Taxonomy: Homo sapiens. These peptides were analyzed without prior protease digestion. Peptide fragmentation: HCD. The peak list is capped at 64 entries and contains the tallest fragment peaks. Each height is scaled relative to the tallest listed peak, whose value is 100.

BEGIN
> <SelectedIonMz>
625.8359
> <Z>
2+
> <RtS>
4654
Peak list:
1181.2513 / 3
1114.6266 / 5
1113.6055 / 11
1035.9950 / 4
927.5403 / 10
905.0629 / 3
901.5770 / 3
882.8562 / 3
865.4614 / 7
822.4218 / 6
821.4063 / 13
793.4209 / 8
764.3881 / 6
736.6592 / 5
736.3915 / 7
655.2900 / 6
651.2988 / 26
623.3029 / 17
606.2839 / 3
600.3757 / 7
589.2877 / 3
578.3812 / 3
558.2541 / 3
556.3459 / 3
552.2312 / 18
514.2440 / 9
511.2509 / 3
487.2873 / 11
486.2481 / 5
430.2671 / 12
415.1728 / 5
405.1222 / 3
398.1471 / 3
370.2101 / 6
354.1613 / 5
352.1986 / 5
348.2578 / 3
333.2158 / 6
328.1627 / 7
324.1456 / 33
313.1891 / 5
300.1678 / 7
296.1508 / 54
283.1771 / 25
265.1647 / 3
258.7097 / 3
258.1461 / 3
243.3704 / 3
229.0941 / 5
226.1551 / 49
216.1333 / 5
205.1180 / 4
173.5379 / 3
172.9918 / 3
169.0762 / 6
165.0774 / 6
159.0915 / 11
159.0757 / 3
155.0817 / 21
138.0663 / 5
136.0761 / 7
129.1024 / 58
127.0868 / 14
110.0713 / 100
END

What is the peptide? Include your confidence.
HWGGNVLGPKSV (99%)

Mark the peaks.
110.0713 imm. H
296.1508 a(2)
226.1551 int. PK
324.1456 b(2)
651.2988 b(6)
283.1771 int. GPK
155.0817 int. GP
552.2312 b(5)
623.3029 a(6)
127.0868 int. GP-28
821.4063 b(8)
430.2671 y(4)
487.2873 y(5)
1113.6055 y(11)
159.0915 imm. W
600.3757 y(6)
328.1627 int. GGNV
736.3915 a(7)
370.2101 int. GPKS
764.3881 b(7)
333.2158 y(3)
229.0941 int. GGN
415.1728 int. WGGN
313.1891 int. PKS
216.1333 int. KS
205.1180 y(2)

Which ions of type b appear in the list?
b2, b5, b6, b7 and b8.

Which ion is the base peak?
You are looking at imm. H at m/z 110.0713, which corresponds to the immonium ion of histidine.